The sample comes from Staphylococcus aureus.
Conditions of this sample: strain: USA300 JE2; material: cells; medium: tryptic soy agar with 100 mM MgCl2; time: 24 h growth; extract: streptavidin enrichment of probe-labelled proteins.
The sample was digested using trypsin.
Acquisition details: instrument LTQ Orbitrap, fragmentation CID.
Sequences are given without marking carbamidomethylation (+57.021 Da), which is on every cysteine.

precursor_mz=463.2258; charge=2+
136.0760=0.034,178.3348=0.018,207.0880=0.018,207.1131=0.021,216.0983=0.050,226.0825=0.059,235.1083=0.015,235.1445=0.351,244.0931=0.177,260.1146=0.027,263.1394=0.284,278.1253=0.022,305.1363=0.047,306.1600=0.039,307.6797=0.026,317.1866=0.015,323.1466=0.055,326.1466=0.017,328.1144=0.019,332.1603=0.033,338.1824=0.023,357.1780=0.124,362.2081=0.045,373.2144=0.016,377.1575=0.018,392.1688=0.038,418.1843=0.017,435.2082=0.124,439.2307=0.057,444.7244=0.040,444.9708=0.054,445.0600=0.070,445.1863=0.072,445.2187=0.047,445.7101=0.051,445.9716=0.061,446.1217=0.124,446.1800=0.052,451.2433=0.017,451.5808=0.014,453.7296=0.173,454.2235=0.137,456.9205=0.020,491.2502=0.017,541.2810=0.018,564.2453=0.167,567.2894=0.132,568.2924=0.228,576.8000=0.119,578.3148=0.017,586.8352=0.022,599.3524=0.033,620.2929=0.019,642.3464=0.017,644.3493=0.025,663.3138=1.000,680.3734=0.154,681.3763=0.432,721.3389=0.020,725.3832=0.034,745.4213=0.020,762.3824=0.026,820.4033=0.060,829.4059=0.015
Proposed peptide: YVVEEMR
Estimated probability: 0.99
Other possibilities: none in contention
Modified residues: none | Molecular formula: C40H64N10O13S | Calculated mass: 924.4375 Da | Mass error: -0.5 ppm | Explained intensity: 41% | Protein's organism: Staphylococcus aureus | Neutral mass: 924.437 Da
Matched peaks: immonium Y at 136.0760 | a2 at 235.1445 | b2 at 263.1394 | y2 at 306.1600 | y5²⁺ at 332.1603 | b3 at 362.2081 | prec-H2O²⁺ at 454.2235 | b4 at 491.2502 | y4 at 564.2453 | b5 at 620.2929 | y5 at 663.3138 | y6 at 762.3824